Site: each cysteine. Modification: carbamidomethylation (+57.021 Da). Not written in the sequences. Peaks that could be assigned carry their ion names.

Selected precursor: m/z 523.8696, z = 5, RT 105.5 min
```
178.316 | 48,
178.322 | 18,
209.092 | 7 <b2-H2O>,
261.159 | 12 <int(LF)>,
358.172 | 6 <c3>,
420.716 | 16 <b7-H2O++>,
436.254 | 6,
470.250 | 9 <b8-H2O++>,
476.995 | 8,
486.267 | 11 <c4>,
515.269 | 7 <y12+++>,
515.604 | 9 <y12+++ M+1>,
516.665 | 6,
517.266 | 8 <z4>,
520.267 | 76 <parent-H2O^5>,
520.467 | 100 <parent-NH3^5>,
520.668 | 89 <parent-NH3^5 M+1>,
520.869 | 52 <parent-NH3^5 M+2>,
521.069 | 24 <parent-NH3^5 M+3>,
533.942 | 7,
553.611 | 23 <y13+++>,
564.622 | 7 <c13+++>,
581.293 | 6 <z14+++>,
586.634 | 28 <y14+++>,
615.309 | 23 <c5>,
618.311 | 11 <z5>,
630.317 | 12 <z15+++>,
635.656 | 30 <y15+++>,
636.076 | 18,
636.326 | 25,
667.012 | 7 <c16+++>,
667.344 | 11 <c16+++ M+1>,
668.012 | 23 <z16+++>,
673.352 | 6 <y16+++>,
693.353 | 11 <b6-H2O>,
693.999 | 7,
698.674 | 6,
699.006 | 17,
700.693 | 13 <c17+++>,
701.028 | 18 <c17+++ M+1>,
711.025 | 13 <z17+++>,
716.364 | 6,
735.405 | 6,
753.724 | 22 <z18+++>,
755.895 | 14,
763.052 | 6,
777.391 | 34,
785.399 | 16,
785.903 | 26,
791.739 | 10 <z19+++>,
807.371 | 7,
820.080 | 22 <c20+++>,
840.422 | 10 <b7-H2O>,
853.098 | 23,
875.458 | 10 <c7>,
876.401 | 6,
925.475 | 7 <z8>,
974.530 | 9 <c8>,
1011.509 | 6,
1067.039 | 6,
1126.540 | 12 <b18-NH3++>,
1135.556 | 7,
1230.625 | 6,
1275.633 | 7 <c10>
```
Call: EPNKELFVDWRPYLGHTWTAR - almost certain, 99%
PTMs: none; Formula: C122H175N33O32; Precursor mass error: +1.3 ppm; Backbone bonds with an ion: 13 of 20; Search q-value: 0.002; Neutral mass: 2614.312 Da

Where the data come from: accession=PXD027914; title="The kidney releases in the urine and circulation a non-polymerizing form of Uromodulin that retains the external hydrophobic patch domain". Digestion of the proteins employed trypsin. Precursor fragmentation: EThcD.